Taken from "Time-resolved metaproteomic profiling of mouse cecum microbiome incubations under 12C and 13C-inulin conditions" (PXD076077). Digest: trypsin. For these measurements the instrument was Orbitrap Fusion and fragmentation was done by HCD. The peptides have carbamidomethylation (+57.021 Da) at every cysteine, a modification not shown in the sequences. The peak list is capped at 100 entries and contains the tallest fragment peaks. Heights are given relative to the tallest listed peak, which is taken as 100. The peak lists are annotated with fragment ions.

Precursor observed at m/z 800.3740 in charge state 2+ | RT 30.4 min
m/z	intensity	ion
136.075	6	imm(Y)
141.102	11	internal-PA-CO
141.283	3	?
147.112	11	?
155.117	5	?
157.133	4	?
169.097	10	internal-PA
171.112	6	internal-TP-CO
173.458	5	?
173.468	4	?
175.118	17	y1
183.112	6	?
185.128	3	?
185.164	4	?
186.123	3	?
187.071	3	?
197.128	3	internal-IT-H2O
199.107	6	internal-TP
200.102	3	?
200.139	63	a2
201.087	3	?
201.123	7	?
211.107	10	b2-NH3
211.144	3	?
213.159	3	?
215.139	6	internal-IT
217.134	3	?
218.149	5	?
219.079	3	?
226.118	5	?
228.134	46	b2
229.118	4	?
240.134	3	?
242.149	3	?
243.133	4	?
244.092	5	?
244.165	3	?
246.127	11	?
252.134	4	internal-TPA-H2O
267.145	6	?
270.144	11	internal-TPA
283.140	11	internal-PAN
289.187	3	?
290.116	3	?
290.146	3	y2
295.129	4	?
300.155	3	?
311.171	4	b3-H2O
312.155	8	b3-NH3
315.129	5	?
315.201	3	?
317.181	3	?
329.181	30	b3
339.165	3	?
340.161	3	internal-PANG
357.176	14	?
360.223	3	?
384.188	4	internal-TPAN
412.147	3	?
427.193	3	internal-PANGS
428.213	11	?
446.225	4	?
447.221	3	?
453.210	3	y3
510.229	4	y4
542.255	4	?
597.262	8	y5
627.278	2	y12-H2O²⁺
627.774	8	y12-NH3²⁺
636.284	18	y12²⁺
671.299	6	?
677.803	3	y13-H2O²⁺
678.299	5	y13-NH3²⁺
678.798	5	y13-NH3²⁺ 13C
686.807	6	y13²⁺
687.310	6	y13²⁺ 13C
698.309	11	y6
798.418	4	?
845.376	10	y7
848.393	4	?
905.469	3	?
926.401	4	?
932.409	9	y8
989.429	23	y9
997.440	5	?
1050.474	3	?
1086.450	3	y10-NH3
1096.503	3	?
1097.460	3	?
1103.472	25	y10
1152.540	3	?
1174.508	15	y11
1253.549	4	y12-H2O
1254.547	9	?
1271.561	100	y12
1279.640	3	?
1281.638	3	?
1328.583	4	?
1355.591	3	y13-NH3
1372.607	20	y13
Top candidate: NITPANGSFTSGYDR
Est. probability: 99%
Chemical formula: C68H102N20O25
Theoretical neutral mass: 1598.7325 Da
Precursor mass error: +0.6 ppm
Intensity explained: 69%
Precursor neutral mass: 1598.733 Da
Order taken from the database: N1-I2